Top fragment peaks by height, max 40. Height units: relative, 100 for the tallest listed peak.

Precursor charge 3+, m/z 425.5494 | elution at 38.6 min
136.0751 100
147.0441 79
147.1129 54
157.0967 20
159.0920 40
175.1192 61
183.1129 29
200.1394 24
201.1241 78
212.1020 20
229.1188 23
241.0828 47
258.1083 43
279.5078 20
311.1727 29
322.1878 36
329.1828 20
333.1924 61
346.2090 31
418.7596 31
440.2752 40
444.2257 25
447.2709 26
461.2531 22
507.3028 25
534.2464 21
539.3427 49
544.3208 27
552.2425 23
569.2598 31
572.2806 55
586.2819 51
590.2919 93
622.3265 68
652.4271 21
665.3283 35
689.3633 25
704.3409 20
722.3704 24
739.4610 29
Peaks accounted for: [(147.1129, "y1 +K"), (333.1924, "y2 +W"), (461.2531, "y3 +Q"), (590.2919, "y4 +E"), (689.3633, "y5 +V"), (200.1394, "b2 +KA"), (329.1828, "b3 +E"), (586.2819, "b5 +QE"), (444.2257, "y3-NH3"), (572.2806, "y4-H2O"), (183.1129, "b2-NH3"), (311.1727, "b3-H2O"), (569.2598, "b5-NH3"), (159.0920, "immonium W")]
Candidate peptides:
* KAEQEVEQWK, 99%
Elemental formula: C56H87N15O19
Theoretical neutral mass: 1273.6303 Da
Precursor error: -3.1 ppm
Bond coverage: 7 of 9
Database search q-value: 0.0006
Organism: Mus musculus
Order taken from the database: K1-A2, Q4-E5

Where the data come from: Taxonomy: Mus musculus. Peptides were produced with trypsin as the protease. The fragmentation method was HCD, and the measurements were made on Orbitrap Exploris 480.